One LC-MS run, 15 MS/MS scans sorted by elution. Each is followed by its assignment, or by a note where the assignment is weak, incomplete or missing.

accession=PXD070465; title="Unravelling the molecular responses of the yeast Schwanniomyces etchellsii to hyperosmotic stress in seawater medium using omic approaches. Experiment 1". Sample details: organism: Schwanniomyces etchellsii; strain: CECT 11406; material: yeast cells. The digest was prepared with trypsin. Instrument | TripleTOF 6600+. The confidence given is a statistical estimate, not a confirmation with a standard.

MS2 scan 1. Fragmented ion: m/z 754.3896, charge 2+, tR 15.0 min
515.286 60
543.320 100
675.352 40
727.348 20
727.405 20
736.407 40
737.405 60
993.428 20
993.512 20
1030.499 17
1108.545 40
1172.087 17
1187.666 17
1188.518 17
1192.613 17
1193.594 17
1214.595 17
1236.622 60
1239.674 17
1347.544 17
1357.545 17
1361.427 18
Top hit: SAIKDYATDPITGR
Estimated confidence: favoured
Other possibilities: SAIKDYATDPLTGR (outside chance)
These differ only by I and L, which have the same mass.
Precursor neutral mass: 1506.765 Da
Peaks accounted for for the leading candidate:
b5+: 515.286
y5+: 543.320
y12++: 675.352
y9+: 993.512
y10+: 1108.545
y11+: 1236.622

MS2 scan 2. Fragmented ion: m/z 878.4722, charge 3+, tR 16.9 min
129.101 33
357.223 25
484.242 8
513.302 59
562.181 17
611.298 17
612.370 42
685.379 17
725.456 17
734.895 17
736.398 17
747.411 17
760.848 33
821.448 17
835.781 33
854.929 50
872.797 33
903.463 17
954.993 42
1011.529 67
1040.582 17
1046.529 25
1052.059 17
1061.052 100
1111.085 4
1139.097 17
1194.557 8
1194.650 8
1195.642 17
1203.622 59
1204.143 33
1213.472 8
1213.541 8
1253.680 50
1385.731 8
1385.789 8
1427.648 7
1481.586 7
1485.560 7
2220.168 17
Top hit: KVEGVVITVPTDFHAHQREELTK
Estimated confidence: probable
Other possibilities: -
Intensity explained: 56%; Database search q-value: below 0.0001; Precursor neutral mass: 2632.395 Da
Peaks accounted for:
y1-H2O+: 129.101
b5+: 513.302
b6+: 612.370
b7+: 725.456
y14++: 854.929
parent-NH3+++: 872.797
y16++: 954.993
y17++: 1011.529
y18-H2O++: 1052.059
y18++: 1061.052
y20++: 1139.097
y21++: 1203.622
b13+: 1385.789
y19+: 2220.168

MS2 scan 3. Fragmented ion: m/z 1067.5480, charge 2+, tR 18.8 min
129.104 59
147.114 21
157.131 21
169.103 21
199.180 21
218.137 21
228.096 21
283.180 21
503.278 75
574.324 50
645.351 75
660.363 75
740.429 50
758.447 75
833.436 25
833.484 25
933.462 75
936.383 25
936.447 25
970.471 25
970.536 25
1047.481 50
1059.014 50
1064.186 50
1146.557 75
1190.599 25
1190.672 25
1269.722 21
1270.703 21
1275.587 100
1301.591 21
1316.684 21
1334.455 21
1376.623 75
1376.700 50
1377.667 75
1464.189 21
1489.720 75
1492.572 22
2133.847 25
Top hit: KTSSVAALTEVNSADEAELAK
Estimated confidence: secure
Other possibilities: -
Intensity explained: 57%; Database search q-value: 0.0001; Precursor neutral mass: 2133.081 Da
Peaks accounted for:
y1+: 147.114
b5+: 503.278
b6+: 574.324
b7+: 645.351
y6+: 660.363
b8-H2O+: 740.429
b8+: 758.447
y9+: 933.462
b10-H2O+: 970.536
y10+: 1047.481
parent-NH3++: 1059.014
y11+: 1146.557
y12+: 1275.587
y13+: 1376.623
y14+: 1489.720

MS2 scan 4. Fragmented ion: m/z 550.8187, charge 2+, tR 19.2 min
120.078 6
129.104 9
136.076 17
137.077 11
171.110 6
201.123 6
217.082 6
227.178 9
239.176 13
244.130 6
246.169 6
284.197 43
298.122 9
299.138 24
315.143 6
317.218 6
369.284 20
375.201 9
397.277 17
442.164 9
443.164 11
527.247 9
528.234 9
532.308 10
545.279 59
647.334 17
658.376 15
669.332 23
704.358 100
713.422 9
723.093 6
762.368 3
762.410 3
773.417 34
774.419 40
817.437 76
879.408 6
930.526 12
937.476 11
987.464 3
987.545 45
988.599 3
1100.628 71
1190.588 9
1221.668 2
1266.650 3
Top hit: IGLIGDSQIGK
Estimated confidence: secure
Other possibilities: -
Intensity explained: 52%; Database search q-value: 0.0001; Precursor neutral mass: 1099.623 Da
Peaks accounted for:
b2+: 171.110
b3+: 284.197
y3+: 317.218
a4+: 369.284
b4+: 397.277
y5+: 532.308
y6+: 647.334
y7+: 704.358
y8+: 817.437
y9+: 930.526
y10+: 987.545
parent+: 1100.628

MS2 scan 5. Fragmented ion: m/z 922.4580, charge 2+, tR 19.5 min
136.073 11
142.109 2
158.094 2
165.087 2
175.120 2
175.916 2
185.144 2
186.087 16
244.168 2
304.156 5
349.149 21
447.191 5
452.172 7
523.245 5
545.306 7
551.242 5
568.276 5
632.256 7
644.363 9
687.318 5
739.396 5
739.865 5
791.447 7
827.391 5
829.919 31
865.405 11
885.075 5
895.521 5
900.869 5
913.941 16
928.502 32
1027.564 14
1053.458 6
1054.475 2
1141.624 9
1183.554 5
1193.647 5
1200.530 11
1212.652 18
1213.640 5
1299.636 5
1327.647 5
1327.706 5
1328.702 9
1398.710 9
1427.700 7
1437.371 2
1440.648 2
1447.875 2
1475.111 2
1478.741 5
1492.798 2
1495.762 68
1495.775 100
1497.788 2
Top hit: NAYPADANVHFVQIER
Estimated confidence: secure
Other possibilities: -
Intensity explained: 59%; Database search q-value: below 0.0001; Precursor neutral mass: 1842.901 Da
Peaks accounted for:
immonium Y: 136.073
a2+: 158.094
y1+: 175.120
b2+: 186.087
y2+: 304.156
b3+: 349.149
y4+: 545.306
internal PADANV: 568.276
b6+: 632.256
y5+: 644.363
y13-NH3++: 739.865
y6+: 791.447
y14++: 829.919
parent-NH3++: 913.941
y7+: 928.502
y8+: 1027.564
b10+: 1053.458
y9+: 1141.624
b11+: 1200.530
y10+: 1212.652
b12+: 1299.636
y12+: 1398.710
y13-NH3+: 1478.741
y13+: 1495.762

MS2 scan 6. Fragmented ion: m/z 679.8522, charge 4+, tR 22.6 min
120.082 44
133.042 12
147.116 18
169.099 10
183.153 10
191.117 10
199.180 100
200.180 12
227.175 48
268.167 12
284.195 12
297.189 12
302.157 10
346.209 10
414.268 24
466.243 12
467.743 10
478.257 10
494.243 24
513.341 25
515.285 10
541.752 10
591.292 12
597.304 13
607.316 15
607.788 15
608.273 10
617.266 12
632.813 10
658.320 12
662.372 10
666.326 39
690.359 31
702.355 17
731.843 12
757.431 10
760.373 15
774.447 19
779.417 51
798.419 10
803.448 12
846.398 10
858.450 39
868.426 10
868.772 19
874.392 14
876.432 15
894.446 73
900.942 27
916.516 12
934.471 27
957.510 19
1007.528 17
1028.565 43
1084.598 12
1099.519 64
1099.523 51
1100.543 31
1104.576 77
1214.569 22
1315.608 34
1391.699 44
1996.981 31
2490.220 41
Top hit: LLGAEVHPVPAVAFTDPQNYNHQAK
Estimated confidence: secure
Other possibilities: -
Intensity explained: 40%; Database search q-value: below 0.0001; Precursor neutral mass: 2715.380 Da
Peaks accounted for:
immonium F: 120.082
a2+: 199.180
b2+: 227.175
internal VPA: 268.167
b3+: 284.195
y3+: 346.209
y4-NH3+: 466.243
y9-NH3++: 541.752
y5+: 597.304
y10++: 607.788
internal PQNYN: 617.266
y18+++: 666.326
y12++: 731.843
y6+: 760.373
y24+++: 868.426
y16++: 900.942
b9+: 916.516
b11+: 1084.598
y9+: 1099.523
y10+: 1214.569
y11+: 1315.608
y18+: 1996.981
y23+: 2490.220

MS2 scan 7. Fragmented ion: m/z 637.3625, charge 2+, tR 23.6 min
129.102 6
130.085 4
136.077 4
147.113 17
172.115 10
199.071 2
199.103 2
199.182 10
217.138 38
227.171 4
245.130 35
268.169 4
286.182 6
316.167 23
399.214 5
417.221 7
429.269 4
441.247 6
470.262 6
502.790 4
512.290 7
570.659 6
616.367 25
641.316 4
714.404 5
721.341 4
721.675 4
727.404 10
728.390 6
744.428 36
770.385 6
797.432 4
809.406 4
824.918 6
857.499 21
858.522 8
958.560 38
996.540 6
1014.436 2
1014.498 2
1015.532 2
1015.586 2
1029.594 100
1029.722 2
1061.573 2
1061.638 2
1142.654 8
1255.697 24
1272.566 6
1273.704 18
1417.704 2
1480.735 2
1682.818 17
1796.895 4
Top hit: MLATLQGVEAIK
Estimated confidence: secure
Other possibilities: -
Intensity explained: 62%; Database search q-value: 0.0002; Precursor neutral mass: 1272.710 Da
Peaks accounted for:
y1-H2O+: 129.102
y1-NH3+: 130.085
y1+: 147.113
a2+: 217.138
b2+: 245.130
b3+: 316.167
b4+: 417.221
b5-H2O+: 512.290
y6+: 616.367
y7-NH3+: 727.404
y7+: 744.428
b8-NH3+: 797.432
y8+: 857.499
y9+: 958.560
y10+: 1029.594

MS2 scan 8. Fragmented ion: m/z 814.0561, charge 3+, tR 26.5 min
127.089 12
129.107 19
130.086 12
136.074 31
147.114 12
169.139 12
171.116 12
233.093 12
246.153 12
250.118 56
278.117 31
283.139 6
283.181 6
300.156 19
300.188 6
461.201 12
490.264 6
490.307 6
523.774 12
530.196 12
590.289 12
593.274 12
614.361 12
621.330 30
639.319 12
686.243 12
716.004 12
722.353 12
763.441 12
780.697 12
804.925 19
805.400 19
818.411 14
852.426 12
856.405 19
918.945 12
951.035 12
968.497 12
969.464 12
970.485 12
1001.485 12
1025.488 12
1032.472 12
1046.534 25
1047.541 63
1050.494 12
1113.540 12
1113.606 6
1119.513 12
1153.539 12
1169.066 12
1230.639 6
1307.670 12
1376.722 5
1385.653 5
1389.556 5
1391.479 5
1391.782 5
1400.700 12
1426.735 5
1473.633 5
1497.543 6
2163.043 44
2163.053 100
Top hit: NYPQTTDEAIKFENDIADVEK
Estimated confidence: probable
Other possibilities: -
Intensity explained: 27%; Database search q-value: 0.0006; Precursor neutral mass: 2439.146 Da
Peaks accounted for:
y1-NH3+: 130.086
immonium Y: 136.074
y1+: 147.114
a2+: 250.118
b2+: 278.117
internal DIA: 300.156
y10++: 590.289
y16++: 918.945
y17++: 969.464
y9+: 1032.472
y11+: 1307.670
y19+: 2163.043

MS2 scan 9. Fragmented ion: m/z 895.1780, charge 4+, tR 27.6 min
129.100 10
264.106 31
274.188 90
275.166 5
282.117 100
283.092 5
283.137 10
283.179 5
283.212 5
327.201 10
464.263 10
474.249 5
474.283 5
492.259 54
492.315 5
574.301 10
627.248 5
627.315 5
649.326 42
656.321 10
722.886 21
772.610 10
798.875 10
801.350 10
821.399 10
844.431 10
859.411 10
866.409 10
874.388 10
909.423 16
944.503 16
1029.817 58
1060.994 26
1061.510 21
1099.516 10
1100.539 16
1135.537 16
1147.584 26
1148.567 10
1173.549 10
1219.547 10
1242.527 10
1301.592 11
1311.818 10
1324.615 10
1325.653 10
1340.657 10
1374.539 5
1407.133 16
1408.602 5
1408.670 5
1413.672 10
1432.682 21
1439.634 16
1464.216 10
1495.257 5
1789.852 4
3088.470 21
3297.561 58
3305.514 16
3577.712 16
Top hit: SGHPIPILESSDSWDRDVEFYPTKGDPYDVR
Estimated confidence: uncertain
Other possibilities: -
Precursor neutral mass: 3576.683 Da
Peaks accounted for:
b3-H2O+: 264.106
y2+: 274.188
b3+: 282.117
internal PTK: 327.201
a5+: 464.263
b5-H2O+: 474.249
b5+: 492.259
y10++: 574.301
y5+: 649.326
b9+: 944.503
b19++: 1060.994
y28+++: 1099.516
y10+: 1147.584

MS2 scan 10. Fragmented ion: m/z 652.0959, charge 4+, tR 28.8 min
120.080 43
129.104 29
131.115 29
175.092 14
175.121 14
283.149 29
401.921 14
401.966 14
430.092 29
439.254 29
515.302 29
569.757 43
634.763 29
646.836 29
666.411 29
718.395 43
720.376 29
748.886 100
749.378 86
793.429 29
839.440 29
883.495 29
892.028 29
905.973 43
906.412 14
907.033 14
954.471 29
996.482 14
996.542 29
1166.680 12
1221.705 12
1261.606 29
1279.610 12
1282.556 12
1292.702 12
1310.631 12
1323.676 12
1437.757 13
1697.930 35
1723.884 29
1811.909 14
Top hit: DLKPLVESNIGFIETYRDPSGVR
Estimated confidence: probable
Other possibilities: -
Intensity explained: 33%; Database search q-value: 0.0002; Precursor neutral mass: 2604.354 Da
Peaks accounted for:
immonium F: 120.080
y1+: 175.121
y5+: 515.302
y11++: 646.836
b6+: 666.411
y12++: 720.376
y13++: 748.886
y16++: 905.973
b9+: 996.542
y15+: 1723.884

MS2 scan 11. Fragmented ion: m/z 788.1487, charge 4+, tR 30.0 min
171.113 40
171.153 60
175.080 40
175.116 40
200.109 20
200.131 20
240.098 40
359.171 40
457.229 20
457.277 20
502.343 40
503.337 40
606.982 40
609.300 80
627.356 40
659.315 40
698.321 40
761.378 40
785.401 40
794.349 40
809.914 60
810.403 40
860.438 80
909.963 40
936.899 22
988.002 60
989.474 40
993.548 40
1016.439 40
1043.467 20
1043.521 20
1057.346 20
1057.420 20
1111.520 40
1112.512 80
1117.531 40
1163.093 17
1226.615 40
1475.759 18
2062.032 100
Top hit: EQIANAAQYVSGVVTGATEGAKDASNDLNKK
Estimated confidence: probable
Other possibilities: -
Intensity explained: 38%; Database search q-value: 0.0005; Precursor neutral mass: 3148.566 Da
Peaks accounted for:
b2-H2O+: 240.098
y4+: 502.343
y18+++: 606.982
b6-H2O+: 609.300
y16++: 809.914
y17++: 860.438
y18++: 909.963
y20++: 988.002
b9+: 989.474
y24++: 1226.615
y21+: 2062.032

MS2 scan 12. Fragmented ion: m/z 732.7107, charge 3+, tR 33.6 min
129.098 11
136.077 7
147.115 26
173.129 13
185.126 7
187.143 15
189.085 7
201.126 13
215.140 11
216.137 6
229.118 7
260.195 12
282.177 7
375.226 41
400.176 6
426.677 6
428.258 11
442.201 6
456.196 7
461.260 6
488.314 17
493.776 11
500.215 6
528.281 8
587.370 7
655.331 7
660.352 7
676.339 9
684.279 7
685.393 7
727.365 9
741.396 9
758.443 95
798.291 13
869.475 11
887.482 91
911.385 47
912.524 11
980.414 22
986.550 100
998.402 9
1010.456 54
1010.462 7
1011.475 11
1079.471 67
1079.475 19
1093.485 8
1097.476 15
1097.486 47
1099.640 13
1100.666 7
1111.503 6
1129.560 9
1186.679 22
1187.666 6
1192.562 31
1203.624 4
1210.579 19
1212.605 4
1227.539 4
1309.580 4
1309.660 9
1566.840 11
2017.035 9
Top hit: SNDTHGADLVSIVEGNVIDLK
Estimated confidence: secure
Other possibilities: -
Intensity explained: 66%; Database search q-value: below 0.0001; Precursor neutral mass: 2195.110 Da
Peaks accounted for:
y1+: 147.115
internal SI-CO: 173.129
internal SI: 201.126
internal DL: 229.118
y2+: 260.195
y3+: 375.226
b9++: 456.196
y4+: 488.314
y9++: 493.776
y5+: 587.370
b13++: 655.331
y7+: 758.443
b8+: 798.291
y8-H2O+: 869.475
y8+: 887.482
b9+: 911.385
y9+: 986.550
b10+: 1010.456
b11-H2O+: 1079.475
b11+: 1097.486
y10+: 1099.640
y11+: 1186.679
b12-H2O+: 1192.562
b12+: 1210.579
b13+: 1309.660

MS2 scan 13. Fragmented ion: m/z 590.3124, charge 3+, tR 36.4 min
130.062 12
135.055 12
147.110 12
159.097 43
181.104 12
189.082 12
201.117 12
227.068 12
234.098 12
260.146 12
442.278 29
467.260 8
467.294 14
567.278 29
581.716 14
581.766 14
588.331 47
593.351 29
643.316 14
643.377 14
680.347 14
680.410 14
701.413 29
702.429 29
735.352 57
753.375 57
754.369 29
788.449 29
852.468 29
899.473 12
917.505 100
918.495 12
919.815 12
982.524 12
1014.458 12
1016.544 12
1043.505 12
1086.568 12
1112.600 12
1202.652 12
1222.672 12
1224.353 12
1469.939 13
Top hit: HNLTTWVESIIQEAK
Estimated confidence: secure
Other possibilities: -
Intensity explained: 45%; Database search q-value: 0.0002; Precursor neutral mass: 1767.915 Da
Peaks accounted for:
y1+: 147.110
b2-H2O+: 234.098
b5+: 567.278
y5+: 588.331
y6+: 701.413
b6-H2O+: 735.352
b6+: 753.375
y7+: 788.449
y8-H2O+: 899.473
y8+: 917.505
y9+: 1016.544
y10+: 1202.652

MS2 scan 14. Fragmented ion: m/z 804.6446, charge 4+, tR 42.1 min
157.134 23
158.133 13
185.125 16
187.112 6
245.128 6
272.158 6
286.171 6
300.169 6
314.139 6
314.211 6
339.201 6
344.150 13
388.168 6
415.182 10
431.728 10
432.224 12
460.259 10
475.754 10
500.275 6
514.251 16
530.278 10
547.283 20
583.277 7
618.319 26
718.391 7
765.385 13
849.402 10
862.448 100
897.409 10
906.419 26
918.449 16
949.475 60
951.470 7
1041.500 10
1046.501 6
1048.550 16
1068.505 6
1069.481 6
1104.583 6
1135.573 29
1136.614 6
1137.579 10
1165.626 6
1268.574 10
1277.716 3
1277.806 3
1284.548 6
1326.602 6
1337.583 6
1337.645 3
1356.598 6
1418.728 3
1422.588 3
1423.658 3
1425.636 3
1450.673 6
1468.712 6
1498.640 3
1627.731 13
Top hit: ALSDLDDAHMAQSIVEDVAVSVSPFASPSTR
Estimated confidence: probable
Other possibilities: -
Intensity explained: 63%; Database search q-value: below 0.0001; Precursor neutral mass: 3214.549 Da
Peaks accounted for:
a2+: 157.134
b2+: 185.125
internal PF: 245.128
b3+: 272.158
internal DLD: 344.150
internal LDDA: 415.182
y8++: 431.728
y4+: 460.259
b5+: 500.275
y5+: 547.283
y6+: 618.319
y7+: 765.385
y8+: 862.448
b17-H2O++: 897.409
b17++: 906.419
y9+: 949.475
y10+: 1048.550
b10+: 1069.481
y11+: 1135.573
b12+: 1268.574
b26-NH3++: 1326.602
b13-H2O+: 1337.583
b14-H2O+: 1450.673

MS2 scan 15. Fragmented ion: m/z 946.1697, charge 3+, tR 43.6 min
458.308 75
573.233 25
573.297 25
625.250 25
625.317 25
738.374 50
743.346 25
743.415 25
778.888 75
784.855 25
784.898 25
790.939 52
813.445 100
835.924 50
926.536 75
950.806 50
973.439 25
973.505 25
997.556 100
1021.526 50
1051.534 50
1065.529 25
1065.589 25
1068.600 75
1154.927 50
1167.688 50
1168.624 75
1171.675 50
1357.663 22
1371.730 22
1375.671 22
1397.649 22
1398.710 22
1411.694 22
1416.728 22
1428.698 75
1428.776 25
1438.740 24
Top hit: ALWSQDDRVAGSAAQLVAALADIELPR
Estimated confidence: probable
Other possibilities: -
Intensity explained: 37%; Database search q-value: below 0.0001; Precursor neutral mass: 2835.487 Da
Peaks accounted for:
b15++: 778.888
y7+: 813.445
y8+: 926.536
y9+: 997.556
y10+: 1068.600
y11+: 1167.688
b13+: 1357.663
b14-NH3+: 1411.694
b14+: 1428.698